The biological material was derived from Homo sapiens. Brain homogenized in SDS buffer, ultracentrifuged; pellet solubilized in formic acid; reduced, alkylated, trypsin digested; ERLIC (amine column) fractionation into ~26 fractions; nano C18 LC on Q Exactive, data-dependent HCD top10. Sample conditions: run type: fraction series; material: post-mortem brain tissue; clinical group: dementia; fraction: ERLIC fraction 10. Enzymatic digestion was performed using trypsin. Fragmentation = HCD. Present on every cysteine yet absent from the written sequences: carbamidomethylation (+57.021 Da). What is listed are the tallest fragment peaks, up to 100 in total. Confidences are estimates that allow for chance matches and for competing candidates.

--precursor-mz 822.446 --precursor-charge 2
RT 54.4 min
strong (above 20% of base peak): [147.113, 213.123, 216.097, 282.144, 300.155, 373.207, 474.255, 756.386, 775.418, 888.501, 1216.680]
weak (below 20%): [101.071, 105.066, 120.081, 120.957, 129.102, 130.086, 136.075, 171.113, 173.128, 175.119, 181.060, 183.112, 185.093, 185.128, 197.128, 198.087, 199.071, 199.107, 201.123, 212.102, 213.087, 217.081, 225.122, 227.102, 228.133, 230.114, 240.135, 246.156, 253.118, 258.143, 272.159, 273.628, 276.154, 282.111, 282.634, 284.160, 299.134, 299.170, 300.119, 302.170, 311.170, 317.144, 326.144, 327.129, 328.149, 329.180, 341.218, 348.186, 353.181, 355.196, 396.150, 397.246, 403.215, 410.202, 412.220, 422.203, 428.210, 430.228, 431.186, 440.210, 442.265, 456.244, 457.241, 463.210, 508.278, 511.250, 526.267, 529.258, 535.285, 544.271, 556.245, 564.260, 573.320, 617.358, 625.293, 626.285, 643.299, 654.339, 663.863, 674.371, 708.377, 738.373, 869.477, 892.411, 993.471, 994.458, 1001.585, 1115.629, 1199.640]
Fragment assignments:
- 147.113: y1
- 276.154: y2
- 373.207: y3
- 474.255: y4
- 573.320: y5
- 674.371: y6
- 775.418: y7
- 888.501: y8
- 1001.585: y9
- 1115.629: y10
- 1216.680: y11
- 213.123: b2
- 300.155: b3
- 428.210: b4
- 529.258: b5
- 643.299: b6
- 756.386: b7
- 869.477: b8
- 129.102: y1-H2O
- 130.086: y1-NH3
- 258.143: y2-H2O
- 355.196: y3-H2O
- 456.244: y4-H2O
- 1199.640: y11-NH3
- 663.863: y12-H2O 2+
- 282.144: b3-H2O
- 410.202: b4-H2O
- 511.250: b5-H2O
- 625.293: b6-H2O
- 738.373: b7-H2O
- 185.128: a2
- 272.159: a3
- 171.113: int(TP-CO)
- 173.128: int(IS-CO)
- 183.112: int(IS-H2O)
- 198.087: int(SQ-H2O)
- 199.107: int(TP)
- 201.123: int(IS)
- 212.102: int(QT-H2O)
- 216.097: int(SQ)
- 227.102: int(PE)
- 228.133: int(NL)
- 230.114: int(QT)
- 284.160: int(TTV-H2O)
- 299.134: int(SQT-H2O)
- 302.170: int(TTV)
- 311.170: int(ISQ-H2O)
- 317.144: int(SQT)
- 328.149: int(TPE)
- 329.180: int(ISQ)
- 341.218: int(NLI)
- 403.215: int(TTVT)
- 430.228: int(ISQT)
- 431.186: int(SQTN)
- 442.265: int(TNLI)
- 457.241: int(QTNL)
- 101.071: immonium Q
Shortlist:
- [Acetyl]-GISQTNLITTVTPEK | confident
Elemental formula: C71H122N18O26; Monoisotopic mass: 1642.8778 Da; Bonds covered: 13 of 14; Protein: Band 4.1-like protein 3 (EPB41L3, Q9Y2J2); Organism: Homo sapiens; Observed mass: 1642.877 Da